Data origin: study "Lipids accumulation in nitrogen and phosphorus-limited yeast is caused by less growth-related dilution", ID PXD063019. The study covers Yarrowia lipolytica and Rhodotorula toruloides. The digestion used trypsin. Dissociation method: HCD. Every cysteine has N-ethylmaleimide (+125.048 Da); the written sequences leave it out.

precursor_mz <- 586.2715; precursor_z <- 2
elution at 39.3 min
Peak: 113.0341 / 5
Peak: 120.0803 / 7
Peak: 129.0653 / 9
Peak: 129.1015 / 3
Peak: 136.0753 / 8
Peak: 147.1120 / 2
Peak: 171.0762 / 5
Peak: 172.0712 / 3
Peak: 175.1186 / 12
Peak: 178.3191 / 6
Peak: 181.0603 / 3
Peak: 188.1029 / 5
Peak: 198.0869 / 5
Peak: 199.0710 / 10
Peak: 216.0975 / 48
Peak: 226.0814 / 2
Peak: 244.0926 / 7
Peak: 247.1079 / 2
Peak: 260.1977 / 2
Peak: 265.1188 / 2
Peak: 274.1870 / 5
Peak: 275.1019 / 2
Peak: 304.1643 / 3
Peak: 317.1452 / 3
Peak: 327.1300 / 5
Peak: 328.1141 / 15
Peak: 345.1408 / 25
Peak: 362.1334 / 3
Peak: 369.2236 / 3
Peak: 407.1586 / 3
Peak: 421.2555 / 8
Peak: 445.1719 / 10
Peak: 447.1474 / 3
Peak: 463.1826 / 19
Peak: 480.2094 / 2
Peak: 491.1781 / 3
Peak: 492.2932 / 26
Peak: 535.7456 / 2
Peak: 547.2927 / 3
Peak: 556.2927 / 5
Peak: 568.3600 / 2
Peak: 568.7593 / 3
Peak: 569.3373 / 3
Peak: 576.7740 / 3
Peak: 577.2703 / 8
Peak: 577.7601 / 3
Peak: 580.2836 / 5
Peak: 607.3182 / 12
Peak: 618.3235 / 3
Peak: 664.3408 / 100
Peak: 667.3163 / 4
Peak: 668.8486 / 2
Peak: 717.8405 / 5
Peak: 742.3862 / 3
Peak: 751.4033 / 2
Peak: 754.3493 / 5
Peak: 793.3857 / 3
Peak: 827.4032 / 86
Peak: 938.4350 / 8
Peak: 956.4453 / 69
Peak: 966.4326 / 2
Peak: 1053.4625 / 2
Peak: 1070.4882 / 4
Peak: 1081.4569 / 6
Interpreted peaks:
y1: 175.1186
y2: 274.1870
y3: 421.2555
y4: 492.2932
y5: 607.3182
y5^2: 304.1643
y6: 664.3408
y7: 827.4032
y8: 956.4453
y9: 1070.4882
y9^2: 535.7456
b2: 216.0975
b3: 345.1408
y8-18: 938.4350
y9-17: 1053.4625
b2-18: 198.0869
b2-17: 199.0710
b3-18: 327.1300
b3-17: 328.1141
b4-17: 491.1781
a2: 188.1029
a3: 317.1452
p-18^2: 577.2703
p-17^2: 577.7601
int. NE-18: 226.0814
int. NE: 244.0926
int. NEY: 407.1586
imm(F): 120.0803
imm(Y): 136.0753
Candidates, best first:
1) TNEYGDAFVR: high
Calculated monoisotopic mass: 1170.5306 Da | Bonds covered: 9 of 9 | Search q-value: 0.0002 | Observed mass: 1170.528 Da | Order not fixed by the main ion series: none